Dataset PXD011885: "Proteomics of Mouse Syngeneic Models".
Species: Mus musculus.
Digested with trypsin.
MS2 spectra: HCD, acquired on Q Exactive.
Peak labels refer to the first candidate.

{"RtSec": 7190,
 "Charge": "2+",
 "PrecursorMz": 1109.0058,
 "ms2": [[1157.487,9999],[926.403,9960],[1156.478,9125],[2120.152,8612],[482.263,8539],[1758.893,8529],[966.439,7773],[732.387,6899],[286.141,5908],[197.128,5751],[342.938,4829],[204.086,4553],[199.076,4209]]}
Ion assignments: 926.403 -> y8, 966.439 -> y17++, 286.141 -> b3, 482.263 -> b5, 197.128 -> PV internal
Top candidate: LGDPVYDSTITESMDDMLSK
Confidence in the match: about even